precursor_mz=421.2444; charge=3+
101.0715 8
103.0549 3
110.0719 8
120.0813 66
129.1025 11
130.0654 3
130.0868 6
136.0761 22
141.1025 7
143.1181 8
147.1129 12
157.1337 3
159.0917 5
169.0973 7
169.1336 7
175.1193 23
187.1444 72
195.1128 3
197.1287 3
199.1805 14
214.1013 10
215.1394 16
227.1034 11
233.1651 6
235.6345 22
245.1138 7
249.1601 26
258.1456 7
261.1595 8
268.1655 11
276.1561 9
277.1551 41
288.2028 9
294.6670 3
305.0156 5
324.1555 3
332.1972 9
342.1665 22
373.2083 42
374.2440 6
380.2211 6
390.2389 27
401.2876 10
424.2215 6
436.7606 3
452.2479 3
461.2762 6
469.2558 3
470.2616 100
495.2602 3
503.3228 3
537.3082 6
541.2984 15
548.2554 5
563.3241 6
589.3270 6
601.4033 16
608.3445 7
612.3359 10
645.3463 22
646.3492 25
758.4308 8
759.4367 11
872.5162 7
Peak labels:
120.0813 Imm-F
129.1025 y1-H2O
130.0868 y1-NH3
136.0761 Imm-Y
141.1025 int. AP-CO
147.1129 y1
169.0973 int. AP
195.1128 int. PP
227.1034 int. PE
233.1651 int. LF-CO
235.6345 y4(2+)
249.1601 a2
258.1456 y2-H2O
261.1595 int. LF
276.1561 y2
277.1551 b2
324.1555 int. PPE
332.1972 int. LFA
373.2083 y3
374.2440 int. ILF
390.2389 b3
452.2479 y4-H2O
470.2616 y4
503.3228 b4
537.3082 int. YILF
541.2984 y5
612.3359 y6
Candidate peptides:
1. LYILFAAPPEK: 99%
Elemental formula: C63H96N12O15 | Share of listed intensity explained: 56% | Protein: Leucine--tRNA ligase, mitochondrial (LARS2, Q15031) | Location: 664-674 | Protein's organism: Homo sapiens

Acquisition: Source organism: Homo sapiens. Recorded for this sample: material: kidney tissue; method: LC-MS/MS, Q Exactive HF. The proteins had been digested by trypsin. These are HCD spectra.